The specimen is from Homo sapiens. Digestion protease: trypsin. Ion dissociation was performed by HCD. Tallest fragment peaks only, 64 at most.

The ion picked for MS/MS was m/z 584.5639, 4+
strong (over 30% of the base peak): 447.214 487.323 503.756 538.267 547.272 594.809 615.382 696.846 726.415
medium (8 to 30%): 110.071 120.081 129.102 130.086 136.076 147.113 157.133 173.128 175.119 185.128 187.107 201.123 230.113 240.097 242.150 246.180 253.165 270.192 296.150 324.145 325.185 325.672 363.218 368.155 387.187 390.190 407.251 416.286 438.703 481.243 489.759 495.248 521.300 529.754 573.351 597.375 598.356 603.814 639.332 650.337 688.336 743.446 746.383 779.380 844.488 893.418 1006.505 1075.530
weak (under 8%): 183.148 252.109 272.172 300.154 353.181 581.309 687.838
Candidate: IRHNEQ(deam)NLSLADVTQQAGLVK, 95%
Theoretical neutral mass: 2334.2292 Da
Precursor mass error: -1.1 ppm
Explained intensity: 82%
Bond coverage: 17 of 20
Organism: Homo sapiens
Order not shown by the fragments: I1-R2, N4-E5, G18-L19
Matched peaks:
- imm(H), 110.07
- y1-H2O, 129.10
- y1-NH3, 130.09
- y1, 147.11
- int LA-CO, 157.13
- int LS-CO, 173.13
- int LA, 185.13
- int LS, 201.12
- int TQ, 230.11
- int AGL, 242.15
- y2, 246.18
- int HN, 252.11
- b2-NH3, 253.17
- b2, 270.19
- int LAD, 300.15
- b5++, 325.67
- int SLAD, 387.19
- b6++, 390.19
- b3, 407.25
- y4, 416.29
- b7-NH3++, 438.70
- b7++, 447.21
- y5, 487.32
- b8-NH3++, 495.25
- b8++, 503.76
- b9-H2O++, 538.27
- b9++, 547.27
- b10-H2O++, 594.81
- y6-NH3, 598.36
- b10++, 603.81
- y6, 615.38
- b11++, 639.33
- b5, 650.34
- b12-H2O++, 687.84
- b12-NH3++, 688.34
- b12++, 696.85
- y7-NH3, 726.42
- y7, 743.45
- b13++, 746.38
- b6, 779.38
- y8, 844.49
- b7, 893.42
- b8, 1006.51
- b9-H2O, 1075.53